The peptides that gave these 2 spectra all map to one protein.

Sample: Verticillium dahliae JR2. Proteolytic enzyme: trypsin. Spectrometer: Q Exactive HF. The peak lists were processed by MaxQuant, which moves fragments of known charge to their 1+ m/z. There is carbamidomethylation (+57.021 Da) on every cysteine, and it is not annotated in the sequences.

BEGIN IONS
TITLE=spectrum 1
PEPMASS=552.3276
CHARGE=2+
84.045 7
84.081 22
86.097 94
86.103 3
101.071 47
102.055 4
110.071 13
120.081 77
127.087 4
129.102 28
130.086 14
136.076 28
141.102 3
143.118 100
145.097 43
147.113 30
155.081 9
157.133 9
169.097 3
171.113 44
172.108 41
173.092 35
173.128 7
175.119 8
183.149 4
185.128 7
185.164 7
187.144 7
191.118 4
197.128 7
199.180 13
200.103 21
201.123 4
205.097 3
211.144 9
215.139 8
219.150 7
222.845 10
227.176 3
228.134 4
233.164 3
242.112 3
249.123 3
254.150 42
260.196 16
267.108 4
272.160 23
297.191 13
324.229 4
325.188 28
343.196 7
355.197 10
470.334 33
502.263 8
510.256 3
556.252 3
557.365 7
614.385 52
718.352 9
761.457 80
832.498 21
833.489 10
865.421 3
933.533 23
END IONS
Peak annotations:
| m/z | ion |
|---|---|
| 147.113 | y1 +K |
| 260.196 | y2 +I |
| 470.334 | y4 +PI |
| 557.365 | y5 +S |
| 614.385 | y6 +G |
| 761.457 | y7 +F |
| 832.498 | y8 +A |
| 933.533 | y9 +T |
| 171.113 | b2 +GI |
| 272.160 | b3 +T |
| 343.196 | b4 +A |
| 129.102 | y1-H2O |
| 130.086 | y1-NH3 |
| 254.150 | b3-H2O |
| 325.188 | b4-H2O |
| 143.118 | a2 |
| 145.097 | int TA-CO |
| 155.081 | int TA-H2O |
| 173.092 | int TA |
| 183.149 | int PI-CO |
| 187.144 | int IT-CO |
| 197.128 | int IT-H2O |
| 199.180 | int II-CO |
| 205.097 | int FG |
| 211.144 | int PI |
| 215.139 | int IT |
| 227.176 | int II |
| 242.112 | int GSP |
| 324.229 | int PII |
| 355.197 | int GSPI |
| 84.081 | immonium K-NH3 |
| 86.097 | immonium L/I |
| 120.081 | immonium F |
Peptide candidates:
* GITAFGSPIIK, 0.99

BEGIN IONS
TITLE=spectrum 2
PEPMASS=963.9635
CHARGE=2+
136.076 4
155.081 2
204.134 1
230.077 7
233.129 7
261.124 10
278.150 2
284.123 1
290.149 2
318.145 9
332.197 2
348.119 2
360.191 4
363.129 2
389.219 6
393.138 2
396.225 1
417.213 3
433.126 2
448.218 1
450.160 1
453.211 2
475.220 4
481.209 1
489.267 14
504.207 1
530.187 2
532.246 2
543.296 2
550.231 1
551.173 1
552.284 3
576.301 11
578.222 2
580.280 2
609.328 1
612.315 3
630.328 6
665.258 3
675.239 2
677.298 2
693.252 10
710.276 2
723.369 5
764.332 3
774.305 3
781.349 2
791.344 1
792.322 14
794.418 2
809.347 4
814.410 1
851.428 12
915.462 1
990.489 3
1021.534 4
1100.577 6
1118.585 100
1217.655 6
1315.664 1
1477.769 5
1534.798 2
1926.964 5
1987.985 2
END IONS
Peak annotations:
| m/z | ion |
|---|---|
| 204.134 | y2 +GK |
| 489.267 | y5 +PST |
| 576.301 | y6 +S |
| 723.369 | y7 +F |
| 851.428 | y9 +GA |
| 1021.534 | y11 +GI |
| 1118.585 | y12 +P |
| 1217.655 | y13 +V |
| 609.328 | y13 2+ |
| 1477.769 | y15 +PY |
| 1534.798 | y16 +G |
| 230.077 | b2 +DN |
| 393.138 | b3 +Y |
| 450.160 | b4 +G |
| 710.276 | b6 +PY |
| 809.347 | b7 +V |
| 417.213 | y9-H2O 2+ |
| 1100.577 | y12-H2O |
| 530.187 | b5-NH3 |
| 693.252 | b6-NH3 |
| 791.344 | b7-H2O |
| 792.322 | b7-NH3 |
| 781.349 | a7 |
| 155.081 | int GP |
| 233.129 | int PY-CO |
| 261.124 | int PY |
| 318.145 | int YGP |
| 360.191 | int PYV |
| 389.219 | int IGAF |
| 396.225 | int PGIGA |
| 481.209 | int YGPY |
| 543.296 | int PGIGAF |
| 136.076 | immonium Y |
Peptide candidates:
* DNYGPYVPGIGAFSPSTGK, 0.99

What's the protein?
Ornithine aminotransferase (BJF96_g1823, A0A2J8F4Y4).

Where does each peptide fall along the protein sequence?
DNYGPYVPGIGAFSPSTGK (179-197), GITAFGSPIIK (353-363).

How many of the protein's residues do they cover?
Sequence coverage is 7% (30 of 444 residues).